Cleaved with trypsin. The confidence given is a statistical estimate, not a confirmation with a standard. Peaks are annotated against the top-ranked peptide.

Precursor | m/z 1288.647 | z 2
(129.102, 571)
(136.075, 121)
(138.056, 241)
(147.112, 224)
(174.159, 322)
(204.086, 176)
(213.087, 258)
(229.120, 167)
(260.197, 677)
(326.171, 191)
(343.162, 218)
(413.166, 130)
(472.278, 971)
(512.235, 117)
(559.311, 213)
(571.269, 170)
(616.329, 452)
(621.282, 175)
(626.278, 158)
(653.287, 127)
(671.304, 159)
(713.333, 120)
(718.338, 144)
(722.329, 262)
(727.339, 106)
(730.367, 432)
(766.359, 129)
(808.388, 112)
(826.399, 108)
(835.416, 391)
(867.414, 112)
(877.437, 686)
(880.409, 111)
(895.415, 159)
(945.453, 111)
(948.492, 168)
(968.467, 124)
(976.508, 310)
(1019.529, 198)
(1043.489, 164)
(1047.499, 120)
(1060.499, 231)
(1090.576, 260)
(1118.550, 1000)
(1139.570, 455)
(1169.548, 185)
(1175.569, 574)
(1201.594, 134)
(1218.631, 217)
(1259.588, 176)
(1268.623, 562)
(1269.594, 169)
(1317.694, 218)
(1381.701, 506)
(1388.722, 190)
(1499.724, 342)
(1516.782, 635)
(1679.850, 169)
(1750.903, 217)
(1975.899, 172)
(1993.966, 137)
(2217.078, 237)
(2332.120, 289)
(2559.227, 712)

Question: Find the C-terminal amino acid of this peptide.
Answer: Lysine, K.

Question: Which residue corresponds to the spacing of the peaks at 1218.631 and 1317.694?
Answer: Delta = 99.063; match: valine (V) (residue mass 99.068).

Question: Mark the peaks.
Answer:
ion	m/z
y1	147.11
y6	621.28
y7	722.33
y8	835.42
y9	948.49
y10	1019.53
y11	1090.58
y12	1218.63
y13	1317.69
y14	1388.72
y16	1516.78
y17	1679.85
y18	1750.90
b7	727.34
b8	826.40
b10	1060.50
b13	1259.59
y1-H2O	129.10
y12-NH3	1201.59
b8-H2O	808.39
b9-NH3	880.41
b10-NH3	1043.49
int PDEA	413.17
int PDEAV	512.24
imm Y	136.08

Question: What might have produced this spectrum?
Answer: SINPDEAVAYGAAVQAAILTGDQSSK (confidence 0.99)

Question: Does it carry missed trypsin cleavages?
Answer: Missed cleavages: none.